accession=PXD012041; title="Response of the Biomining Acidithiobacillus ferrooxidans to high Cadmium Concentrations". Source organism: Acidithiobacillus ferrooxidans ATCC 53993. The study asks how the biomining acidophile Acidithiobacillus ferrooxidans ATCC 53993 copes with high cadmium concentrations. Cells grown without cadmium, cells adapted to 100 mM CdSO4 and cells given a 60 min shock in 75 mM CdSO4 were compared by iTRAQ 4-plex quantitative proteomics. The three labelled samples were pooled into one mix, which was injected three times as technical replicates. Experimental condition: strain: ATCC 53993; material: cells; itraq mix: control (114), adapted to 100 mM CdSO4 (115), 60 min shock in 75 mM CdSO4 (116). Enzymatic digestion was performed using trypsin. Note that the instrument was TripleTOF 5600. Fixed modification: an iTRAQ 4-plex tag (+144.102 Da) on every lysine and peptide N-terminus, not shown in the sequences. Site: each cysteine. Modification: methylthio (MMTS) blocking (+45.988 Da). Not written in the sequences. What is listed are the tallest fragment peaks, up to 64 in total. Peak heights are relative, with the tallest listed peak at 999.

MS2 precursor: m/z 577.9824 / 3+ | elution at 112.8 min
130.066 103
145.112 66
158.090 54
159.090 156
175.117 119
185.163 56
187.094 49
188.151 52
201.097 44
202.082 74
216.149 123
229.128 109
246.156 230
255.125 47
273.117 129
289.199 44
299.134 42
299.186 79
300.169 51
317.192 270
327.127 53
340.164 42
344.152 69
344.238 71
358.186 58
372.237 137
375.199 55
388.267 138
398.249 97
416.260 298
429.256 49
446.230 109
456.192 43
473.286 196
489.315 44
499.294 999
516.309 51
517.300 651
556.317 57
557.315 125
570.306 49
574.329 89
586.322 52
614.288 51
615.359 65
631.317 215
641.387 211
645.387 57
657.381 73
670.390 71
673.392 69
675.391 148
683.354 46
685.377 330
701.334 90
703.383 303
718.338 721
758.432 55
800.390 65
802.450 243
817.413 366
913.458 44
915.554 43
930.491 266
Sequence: ATVTWVLVSNAAEAR (near certain, 99%)
Formula: C74[13C]3H126N21[15N]O23
Mass error: -10.6 ppm
Share of listed intensity explained: 76%
Cleavages seen: 13 of 14
Neutral mass: 1730.925 Da
Annotated peaks:
130.066 103 none
145.112 66 none
158.090 54 y1-NH3
159.090 156 imm W
175.117 119 y1
185.163 56 none
187.094 49 none
188.151 52 a1
201.097 44 none
202.082 74 int SN
216.149 123 b1
229.128 109 y2-NH3
246.156 230 y2
255.125 47 none
273.117 129 int SNA
289.199 44 a2
299.134 42 none
299.186 79 b2-H2O
300.169 51 none
317.192 270 b2
327.127 53 none
340.164 42 none
344.152 69 int SNAA
344.238 71 none
358.186 58 none
372.237 137 none
375.199 55 y3
388.267 138 a3
398.249 97 b3-H2O
416.260 298 b3
429.256 49 none
446.230 109 y4
456.192 43 none
473.286 196 none
489.315 44 a4
499.294 999 b4-H2O
516.309 51 none
517.300 651 b4
556.317 57 none
557.315 125 none
570.306 49 none
574.329 89 none
586.322 52 none
614.288 51 y6-NH3
615.359 65 none
631.317 215 y6
641.387 211 none
645.387 57 none
657.381 73 none
670.390 71 none
673.392 69 none
675.391 148 a5
683.354 46 none
685.377 330 b5-H2O
701.334 90 y7-NH3
703.383 303 b5
718.338 721 y7
758.432 55 none
800.390 65 y8-NH3
802.450 243 b6
817.413 366 y8
913.458 44 y9-NH3
915.554 43 b7
930.491 266 y9